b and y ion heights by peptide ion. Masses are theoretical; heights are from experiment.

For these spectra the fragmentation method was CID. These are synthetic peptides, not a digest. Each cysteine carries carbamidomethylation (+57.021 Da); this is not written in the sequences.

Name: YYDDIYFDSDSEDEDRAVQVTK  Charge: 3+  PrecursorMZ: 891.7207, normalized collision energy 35
327.13	3	b2
347.23	1	y3
401.25	1	y7++
442.16	2	b3
458.76	1	y8++
475.29	1	y4
523.29	1	y9++
557.19	5	b4
574.36	1	y5
580.80	1	y10++
645.32	1	y11++
645.39	1	y6
670.27	9	b5
688.84	3	y12++
746.35	3	y13++
789.87	10	y14++
801.49	2	y7
833.34	6	b6
847.38	16	y15++
920.91	19	y16++
980.40	2	b7
1002.45	100	y17++
1014.88	1	b16++
1045.56	1	y9
1050.40	1	b17++
1058.99	5	y18++
1095.43	2	b8
1099.94	1	b18++
1116.50	13	y19++
1160.59	1	y10
1163.97	1	b19++
1174.01	61	y20++
1182.46	1	b9
1213.50	1	b20++
1255.55	5	y21++
1264.02	1	b21++
1289.63	1	y11
1297.49	1	b10
1376.67	1	y12
1384.52	1	b11
1578.72	1	y14
1757.63	1	b14
1872.66	1	b15

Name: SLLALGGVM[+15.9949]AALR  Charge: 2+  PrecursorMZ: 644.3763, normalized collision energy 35
201.12	2	b2
288.20	12	y2
314.21	9	b3
359.24	5	y3
367.20	15	y7++
385.24	18	b4
430.28	8	y4
452.26	4	y9++
487.78	4	y10++
498.33	27	b5
544.32	19	y11++
555.35	12	b6
577.31	17	y5
600.86	1	y12++
612.37	7	b7
676.38	8	y6
711.44	8	b8
733.40	29	y7
790.42	100	y8
858.48	7	b9
903.51	26	y9
929.51	5	b10
974.55	13	y10
1000.55	14	b11
1087.63	2	y11
1113.63	8	b12

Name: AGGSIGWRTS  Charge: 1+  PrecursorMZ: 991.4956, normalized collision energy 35
363.20	5	y3
386.20	2	b5
443.22	2	b6
549.28	6	y4
606.30	11	y5
629.30	11	b7
719.38	15	y6
785.41	100	b8
806.42	7	y7
863.44	16	y8
886.45	73	b9
920.46	6	y9

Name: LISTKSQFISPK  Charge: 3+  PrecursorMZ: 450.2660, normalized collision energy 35
147.11	1	y1
166.10	1	y3++
222.64	1	y4++
227.18	18	b2
244.17	1	y2
272.18	1	b5++
296.18	1	y5++
314.21	1	b3
331.20	1	y3
360.21	1	y6++
379.72	1	b7++
415.26	1	b4
444.28	3	y4
453.26	1	b8++
467.77	1	y8++
518.30	2	y9++
543.35	1	b5
553.32	3	b10++
561.81	100	y10++
591.35	1	y5
601.84	1	b11++
618.35	8	y11++
630.38	1	b6
719.41	1	y6
758.44	1	b7
806.44	1	y7
905.51	1	b8
934.54	1	y8
1018.59	1	b9
1035.58	1	y9

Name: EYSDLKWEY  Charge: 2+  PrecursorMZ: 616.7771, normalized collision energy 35
182.08	34	y1
293.11	28	b2
311.12	6	y2
313.15	1	y4++
369.69	1	y5++
380.15	3	b3
427.21	3	y6++
461.72	3	b7++
470.72	12	y7++
495.17	8	b4
497.20	29	y3
526.24	16	b8++
552.26	2	y8++
608.26	11	b5
625.30	100	y4
736.35	8	b6
738.38	27	y5
853.41	17	y6
922.43	12	b7
940.44	50	y7
1051.47	56	b8
1103.50	1	y8

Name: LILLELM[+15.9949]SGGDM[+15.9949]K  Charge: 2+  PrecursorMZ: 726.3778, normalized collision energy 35
227.18	18	b2
294.15	13	y2
340.26	32	b3
379.15	1	y7++
409.18	11	y3
435.69	1	y8++
453.34	14	b4
466.20	24	y4
500.21	1	y9++
523.22	35	y5
556.75	6	y10++
582.39	39	b5
610.25	68	y6
613.29	95	y11++
669.84	5	y12++
695.47	33	b6
757.29	54	y7
842.51	49	b7
870.37	77	y8
929.54	25	b8
986.56	18	b9
999.41	100	y9
1043.58	16	b10
1112.50	64	y10
1158.61	22	b11
1225.58	45	y11
1305.64	13	b12
1338.66	1	y12

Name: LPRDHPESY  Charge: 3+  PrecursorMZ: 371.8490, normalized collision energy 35
182.08	15	y1
184.13	1	b3++
241.64	1	b4++
269.11	3	y2
310.17	3	b5++
367.25	1	b3
398.16	1	y3
423.22	23	b7++
452.20	1	y7++
466.73	100	b8++
482.27	1	b4
495.21	1	y4
500.73	4	y8++
619.33	1	b5
932.46	1	b8

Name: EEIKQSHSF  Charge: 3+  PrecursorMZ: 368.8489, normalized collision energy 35
166.09	9	y1
239.11	4	y4++
253.12	11	y2
259.09	1	b2
303.14	25	y5++
314.67	6	b5++
358.18	100	b6++
367.19	19	y6++
372.18	1	b3
390.18	5	y3
423.73	52	y7++
426.71	2	b7++
470.23	18	b8++
477.21	25	y4
488.25	4	y8++
500.27	3	b4
605.27	11	y5
733.36	1	y6

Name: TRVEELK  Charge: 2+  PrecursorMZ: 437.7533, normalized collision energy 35
147.11	41	y1
258.16	14	b2
259.64	3	y4++
260.20	19	y2
308.16	13	b5++
357.22	9	b3
387.23	100	y6++
389.24	46	y3
486.27	4	b4
518.28	5	y4
615.31	39	b5
617.35	8	y5
728.39	59	b6

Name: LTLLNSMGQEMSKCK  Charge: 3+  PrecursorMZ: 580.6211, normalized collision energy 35
215.14	7	b2
218.12	1	y3++
307.14	1	y2
327.16	1	y5++
328.22	2	b3
391.68	1	y6++
435.24	1	y3
441.31	2	b4
484.22	3	y8++
522.27	1	y4
549.74	8	y9++
555.35	3	b5
593.26	5	y10++
642.38	1	b6
650.28	23	y11++
653.31	2	y5
706.82	32	y12++
717.36	1	b13++
763.36	100	y13++
773.42	1	b7
782.35	1	y6
797.38	1	b14++
813.89	19	y14++
958.50	1	b9
967.43	1	y8
1087.55	1	b10
1098.47	1	y9
1218.59	1	b11

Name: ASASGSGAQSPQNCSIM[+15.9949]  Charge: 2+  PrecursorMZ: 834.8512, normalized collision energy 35
279.14	4	y2
317.15	2	b4
366.17	5	y3
374.17	1	b5
461.20	3	b6
518.22	1	b7
526.20	8	y4
589.26	6	b8
640.24	10	y5
717.32	57	b9
768.30	8	y6
804.35	48	b10
865.35	89	y7
901.40	1	b11
952.39	100	y8
1029.46	11	b12
1080.44	14	y9
1143.50	8	b13
1151.48	4	y10
1208.50	11	y11
1295.54	3	y12
1303.53	7	b14
1352.56	8	y13
1390.57	6	b15
1439.59	1	y14
1503.65	23	b16

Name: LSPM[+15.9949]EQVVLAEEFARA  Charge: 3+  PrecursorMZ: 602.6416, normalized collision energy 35
201.12	4	b2
246.16	19	y2
297.16	2	y5++
298.18	2	b3
317.19	12	y3
361.68	5	y6++
397.20	9	y7++
445.21	7	b4
453.74	11	y8++
464.26	22	y4
503.27	66	y9++
552.81	20	y10++
574.25	100	b5
593.30	42	y5
616.84	3	y11++
681.36	5	y12++
702.31	18	b6
722.35	23	y6
754.87	3	y13++
793.38	19	y7
801.38	35	b7
803.40	11	y14++
846.92	5	y15++
858.93	83	b15++
900.45	22	b8
906.47	9	y8
1005.54	2	y9
1013.53	10	b9
1084.57	6	b10
1104.60	1	y10
1213.61	1	b11
1232.66	1	y11
1342.66	2	b12

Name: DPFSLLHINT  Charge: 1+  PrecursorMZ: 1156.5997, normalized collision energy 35
347.19	1	y3
360.16	1	b3
447.19	1	b4
484.25	14	y4
560.27	2	b5
597.34	5	y5
673.36	13	b6
710.42	2	y6
797.45	11	y7
810.41	46	b7
923.50	100	b8
944.52	7	y8
1037.54	32	b9
1041.57	98	y9